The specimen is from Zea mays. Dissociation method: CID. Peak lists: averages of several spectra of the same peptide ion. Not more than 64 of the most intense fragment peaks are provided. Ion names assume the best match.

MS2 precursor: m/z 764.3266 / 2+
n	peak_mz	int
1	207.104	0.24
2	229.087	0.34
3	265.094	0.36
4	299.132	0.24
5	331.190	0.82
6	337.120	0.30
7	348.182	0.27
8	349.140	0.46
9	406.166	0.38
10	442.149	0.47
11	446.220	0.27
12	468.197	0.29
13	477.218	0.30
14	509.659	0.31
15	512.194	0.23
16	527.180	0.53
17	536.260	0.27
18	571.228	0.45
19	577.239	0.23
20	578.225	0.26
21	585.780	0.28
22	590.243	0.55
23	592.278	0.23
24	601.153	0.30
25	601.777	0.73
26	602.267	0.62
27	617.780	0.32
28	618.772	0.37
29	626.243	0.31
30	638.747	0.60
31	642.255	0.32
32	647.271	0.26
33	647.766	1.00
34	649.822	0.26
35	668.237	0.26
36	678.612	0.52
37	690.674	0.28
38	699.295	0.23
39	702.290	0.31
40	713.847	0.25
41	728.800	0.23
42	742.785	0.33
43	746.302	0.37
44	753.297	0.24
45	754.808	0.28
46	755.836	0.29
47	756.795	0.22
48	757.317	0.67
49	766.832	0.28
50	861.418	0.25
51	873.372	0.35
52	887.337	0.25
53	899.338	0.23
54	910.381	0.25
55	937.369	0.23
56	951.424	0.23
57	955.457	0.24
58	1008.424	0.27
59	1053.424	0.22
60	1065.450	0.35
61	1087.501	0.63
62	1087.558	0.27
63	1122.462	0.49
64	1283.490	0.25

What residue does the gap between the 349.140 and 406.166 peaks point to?
The spacing comes out at 57.026. That corresponds to glycine (G), residue mass 57.021.

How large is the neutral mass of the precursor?
1526.639 Da, i.e. (m/z − 1.00728) × 2.

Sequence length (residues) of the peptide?
It has 16 residues.

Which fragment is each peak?
mz,ion
207.104,a2
229.087,int. GGGG
348.182,y3
349.140,b4
406.166,b5
477.218,y4
577.239,b8
590.243,y12²⁺
618.772,y13²⁺
638.747,y14-NH3²⁺
647.271,y14²⁺
937.369,b11
951.424,y8
1008.424,y9
1065.450,y10
1122.462,y11

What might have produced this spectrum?
* SFGGGGGGSSWNESNK | very high, 99%

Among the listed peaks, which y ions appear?
y3, y4, y8, y9, y10, y11, y12, y13 and y14.

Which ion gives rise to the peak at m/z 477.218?
The peak at m/z 477.218 is the ion y4, which here means the last 4 residues (ESNK), charge 1+.